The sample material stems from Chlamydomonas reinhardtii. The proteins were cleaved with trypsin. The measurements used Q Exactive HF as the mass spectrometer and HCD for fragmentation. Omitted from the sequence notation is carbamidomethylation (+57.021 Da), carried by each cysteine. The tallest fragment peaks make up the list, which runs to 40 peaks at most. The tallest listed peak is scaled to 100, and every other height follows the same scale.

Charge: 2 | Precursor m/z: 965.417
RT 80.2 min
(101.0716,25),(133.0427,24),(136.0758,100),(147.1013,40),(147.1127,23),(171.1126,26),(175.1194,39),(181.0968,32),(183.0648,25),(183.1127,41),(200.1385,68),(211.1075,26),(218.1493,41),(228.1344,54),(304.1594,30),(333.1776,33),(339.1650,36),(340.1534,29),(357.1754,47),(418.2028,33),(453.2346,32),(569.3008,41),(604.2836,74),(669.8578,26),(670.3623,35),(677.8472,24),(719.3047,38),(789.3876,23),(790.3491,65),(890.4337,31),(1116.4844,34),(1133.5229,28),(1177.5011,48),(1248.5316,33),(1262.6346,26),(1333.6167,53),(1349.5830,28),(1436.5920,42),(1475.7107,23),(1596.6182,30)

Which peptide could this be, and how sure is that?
{"VAYCSTACQVADWNER": "99%"}

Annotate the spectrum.
imm Q	101.0716
imm C(cam)	133.0427
imm Y	136.0758
b2	171.1126
y1	175.1194
y2	304.1594
y3	418.2028
y4	604.2836
y5	719.3047
y6	790.3491
y9	1177.5011
y10	1248.5316
y11	1349.5830
Likely also present: QVELQSLQDTGYHVDAK (2+), giving y1 147.1127, y2 218.1493, b2 228.1344, y3 333.1776, b3 357.1754, y5 569.3008, y7 789.3876, y8 890.4337, y10 1133.5229